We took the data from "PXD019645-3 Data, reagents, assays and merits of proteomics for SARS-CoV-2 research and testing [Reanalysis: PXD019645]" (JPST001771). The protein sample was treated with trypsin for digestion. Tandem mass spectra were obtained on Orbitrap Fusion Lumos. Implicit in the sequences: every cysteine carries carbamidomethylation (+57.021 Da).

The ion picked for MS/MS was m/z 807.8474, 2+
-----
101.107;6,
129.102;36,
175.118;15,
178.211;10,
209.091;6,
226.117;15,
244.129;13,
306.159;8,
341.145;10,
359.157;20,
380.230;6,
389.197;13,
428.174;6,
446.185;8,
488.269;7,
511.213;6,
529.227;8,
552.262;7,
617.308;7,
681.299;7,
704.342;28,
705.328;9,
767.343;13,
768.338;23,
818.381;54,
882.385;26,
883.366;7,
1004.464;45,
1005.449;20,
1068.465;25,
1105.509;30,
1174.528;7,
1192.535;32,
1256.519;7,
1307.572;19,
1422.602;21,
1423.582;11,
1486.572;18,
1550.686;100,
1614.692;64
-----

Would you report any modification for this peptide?
Reportable modification: yes; oxidation on M11.

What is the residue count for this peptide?
Residues: 13.

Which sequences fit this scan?
KDDSTWNSEVM[Oxidation]MR (0.90); else KDDSTWNSEVMM[Oxidation]R (0.05)

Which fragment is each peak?
175.118,y1+
306.159,y2+
552.262,y4+
681.299,y5+
768.338,y6+
882.385,y7+
1068.465,y8+
1256.519,y10+
1486.572,y12+
244.129,b2+
359.157,b3+
446.185,b4+
389.197,y3-CH4SO+
617.308,y5-CH4SO+
704.342,y6-CH4SO+
818.381,y7-CH4SO+
1004.464,y8-CH4SO+
1105.509,y9-CH4SO+
1192.535,y10-CH4SO+
1307.572,y11-CH4SO+
1422.602,y12-CH4SO+
226.117,b2-H2O+
341.145,b3-H2O+
428.174,b4-H2O+
529.227,b5-H2O+
101.107,a1+
1614.692,precursor+

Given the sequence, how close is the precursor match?
Theoretical m/z = 807.8480, thus error = -0.7 ppm.

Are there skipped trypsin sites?
1 (after K1).